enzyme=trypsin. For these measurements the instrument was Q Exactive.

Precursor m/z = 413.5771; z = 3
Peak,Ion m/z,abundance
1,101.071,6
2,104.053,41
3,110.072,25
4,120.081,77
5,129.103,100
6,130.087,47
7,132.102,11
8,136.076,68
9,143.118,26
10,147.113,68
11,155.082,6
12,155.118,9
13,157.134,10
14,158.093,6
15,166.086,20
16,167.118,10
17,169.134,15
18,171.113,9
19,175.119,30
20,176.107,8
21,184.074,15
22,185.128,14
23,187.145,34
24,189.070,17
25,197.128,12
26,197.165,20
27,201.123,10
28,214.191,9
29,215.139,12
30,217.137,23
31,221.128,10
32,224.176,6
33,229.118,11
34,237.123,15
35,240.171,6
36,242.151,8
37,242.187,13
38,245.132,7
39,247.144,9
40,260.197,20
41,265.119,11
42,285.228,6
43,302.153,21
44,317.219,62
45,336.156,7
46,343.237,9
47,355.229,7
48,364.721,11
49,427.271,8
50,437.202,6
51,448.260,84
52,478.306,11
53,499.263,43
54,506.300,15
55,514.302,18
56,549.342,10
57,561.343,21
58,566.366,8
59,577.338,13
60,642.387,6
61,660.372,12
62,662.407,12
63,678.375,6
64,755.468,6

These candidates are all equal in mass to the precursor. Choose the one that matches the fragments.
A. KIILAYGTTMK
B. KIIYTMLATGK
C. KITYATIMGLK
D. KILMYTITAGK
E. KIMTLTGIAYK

The answer is KITYATIMGLK, option C. For the b and y ions, the match counts are 3 for A, 3 for B, 10 for C, 3 for D and 3 for E.

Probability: 99%
What each peak is: 104.05 Imm-M | 129.10 y1-H2O | 130.09 y1-NH3 | 136.08 Imm-Y | 143.12 internal-GL-CO | 147.11 y1 | 171.11 internal-GL | 187.15 internal-IT-CO | 189.07 internal-MG | 197.13 internal-IT-H2O | 214.19 a2 | 215.14 internal-IT | 217.14 internal-IM-CO | 224.18 b2-H2O | 237.12 internal-TY-CO | 242.19 b2 | 245.13 internal-IM | 260.20 y2 | 265.12 internal-TY | 302.15 internal-IMG | 317.22 y3 | 336.16 internal-TYA | 343.24 b3 | 437.20 internal-TYAT | 448.26 y4 | 478.31 a4 | 506.30 b4 | 549.34 a5 | 561.34 y5 | 577.34 b5 | 660.37 b6-H2O | 678.38 b6